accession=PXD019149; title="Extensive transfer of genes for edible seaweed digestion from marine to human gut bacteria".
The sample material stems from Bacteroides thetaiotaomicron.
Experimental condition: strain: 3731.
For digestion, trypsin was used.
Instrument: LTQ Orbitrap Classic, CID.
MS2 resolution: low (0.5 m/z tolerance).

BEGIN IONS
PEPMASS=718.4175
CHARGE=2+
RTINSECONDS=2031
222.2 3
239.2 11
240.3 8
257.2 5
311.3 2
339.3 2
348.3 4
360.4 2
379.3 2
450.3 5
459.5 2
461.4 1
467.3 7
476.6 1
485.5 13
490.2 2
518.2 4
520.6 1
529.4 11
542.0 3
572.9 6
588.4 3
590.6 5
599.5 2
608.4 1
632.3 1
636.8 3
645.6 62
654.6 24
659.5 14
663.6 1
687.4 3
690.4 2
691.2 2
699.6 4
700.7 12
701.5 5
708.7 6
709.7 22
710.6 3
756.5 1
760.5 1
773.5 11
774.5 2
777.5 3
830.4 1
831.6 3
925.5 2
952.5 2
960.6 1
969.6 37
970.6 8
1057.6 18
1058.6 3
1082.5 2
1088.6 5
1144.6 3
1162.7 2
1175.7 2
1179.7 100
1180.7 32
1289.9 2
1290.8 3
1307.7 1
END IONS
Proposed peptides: {"KQPLPVNPTLSNK": "confident"}
Calculated monoisotopic mass: 1434.8195 Da; Matched intensity: 74%; Bonds covered: 8 of 12; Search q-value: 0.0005; Source protein: Uncharacterized protein (GAN91_24070, A0A6A2JLD3); Residues: 113-125; Residues the ladder does not order: P5-V6, P8-L10, N12-K13
Peak labels:
y3: 348.3
y6: 659.5
y7: 773.5
y9: 969.6
y9^2: 485.5
y10^2: 542.0
y11: 1179.7
y11^2: 590.6
y12^2: 654.6
b2: 257.2
b4: 467.3
b7: 777.5
b10: 1088.6
b11: 1175.7
b11^2: 588.4
y11-NH3: 1162.7
y12-NH3: 1290.8
b2-H2O: 239.2
b4-NH3: 450.3
b12^2 or y12-H2O^2: 645.6
precursor-H2O^2: 709.7
y7 M+1: 774.5
y9 M+1: 970.6
y11 M+1: 1180.7